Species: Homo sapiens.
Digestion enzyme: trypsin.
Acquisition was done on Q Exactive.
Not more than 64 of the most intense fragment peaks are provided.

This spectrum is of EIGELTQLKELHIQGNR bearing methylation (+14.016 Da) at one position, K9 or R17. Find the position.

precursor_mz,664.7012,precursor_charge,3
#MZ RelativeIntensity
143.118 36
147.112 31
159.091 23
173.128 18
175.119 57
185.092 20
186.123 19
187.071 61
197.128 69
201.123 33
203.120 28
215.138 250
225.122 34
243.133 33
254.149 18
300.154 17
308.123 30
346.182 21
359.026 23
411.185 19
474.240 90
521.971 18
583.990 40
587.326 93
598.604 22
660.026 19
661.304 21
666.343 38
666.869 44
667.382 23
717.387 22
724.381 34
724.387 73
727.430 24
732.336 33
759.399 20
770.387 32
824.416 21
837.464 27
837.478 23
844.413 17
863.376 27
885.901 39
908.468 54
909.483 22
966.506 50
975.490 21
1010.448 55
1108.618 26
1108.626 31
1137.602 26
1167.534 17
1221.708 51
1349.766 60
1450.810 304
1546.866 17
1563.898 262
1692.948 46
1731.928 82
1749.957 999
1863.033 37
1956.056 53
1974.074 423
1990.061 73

The position is K9, as in EIGELTQLK(me)ELHIQGNR. K9 accounts for y4 at 474.240, y5 at 587.326 and y6 at 724.387, which R17 cannot do.

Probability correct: 90%
Ion assignments: y1 175.119, internal GE 187.071, a2 215.138, b2-H2O 225.122, b2 243.133, b3 300.154, y3 346.182, b4-H2O 411.185, y4 474.240, y15+++ 583.990, y5 587.326, y11-NH3++ 666.869, y12-NH3++ 717.387, y6 724.387, y7 837.464, b16++ 909.483, y8 966.506, y9 1108.618, b10-H2O 1137.602, y10 1221.708, y11 1349.766, y12 1450.810, y13-NH3 1546.866, y13 1563.898, y14 1692.948, y15-H2O 1731.928, y15 1749.957, y16 1863.033